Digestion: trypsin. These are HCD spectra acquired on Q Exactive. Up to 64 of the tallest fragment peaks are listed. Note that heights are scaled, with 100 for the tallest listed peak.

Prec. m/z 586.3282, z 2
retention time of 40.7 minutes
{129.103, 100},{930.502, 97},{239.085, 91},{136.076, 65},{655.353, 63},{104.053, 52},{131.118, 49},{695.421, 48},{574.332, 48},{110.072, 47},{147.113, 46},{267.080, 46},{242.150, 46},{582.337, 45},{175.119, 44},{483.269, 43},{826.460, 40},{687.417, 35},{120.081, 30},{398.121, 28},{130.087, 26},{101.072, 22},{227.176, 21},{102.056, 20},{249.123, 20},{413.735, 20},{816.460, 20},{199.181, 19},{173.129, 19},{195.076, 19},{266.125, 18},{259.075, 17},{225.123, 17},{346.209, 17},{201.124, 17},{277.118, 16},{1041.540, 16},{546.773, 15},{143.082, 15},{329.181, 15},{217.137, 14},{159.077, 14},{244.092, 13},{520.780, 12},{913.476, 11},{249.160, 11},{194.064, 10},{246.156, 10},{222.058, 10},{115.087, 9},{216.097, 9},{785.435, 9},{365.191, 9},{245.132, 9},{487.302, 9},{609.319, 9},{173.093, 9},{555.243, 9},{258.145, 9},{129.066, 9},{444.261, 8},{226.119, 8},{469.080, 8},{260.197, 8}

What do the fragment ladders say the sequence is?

In neutral form, the 2+ precursor at m/z 586.3282 has a mass of 1170.642 Da.

Series: y; read from: C-terminus; start: water plus a proton (19.018):
y1 175.119: +156.101 = R
y2 246.156: +71.037 = A
y4 487.302: +241.146 = maybe L/I + Q; order not shown
y5 574.332: +87.030 = S
y6 687.417: +113.085 = L/I
y7 816.460: +129.043 = E
y8 930.502: +114.042 = N
Final y -> MH+: 241.15 = maybe L/I + Q; order not shown

So far the sequence reads <gap 241.15>NELS<gap 241.146>AR, with masses in place of the unread parts. Each L may be isoleucine.

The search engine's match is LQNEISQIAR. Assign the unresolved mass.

LQ weighs 241.143, for the gap of 241.15.
QI weighs 241.143, for the gap of 241.146.
The whole peptide comes to 1170.636 Da, against 1170.642 measured.

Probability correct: 0.90
Fragment annotation: 930.50 y_8, 574.33 y_5, 242.15 b_2, 175.12 y_1, 687.42 y_6, 101.07 immonium Q, 102.06 immonium E, 816.46 y_7, 225.12 b_2-NH3, 1041.54 y_9-NH3, 329.18 internal ISQ, 520.78 y_9-H2O^2, 913.48 y_8-NH3, 246.16 y_2, 487.30 y_4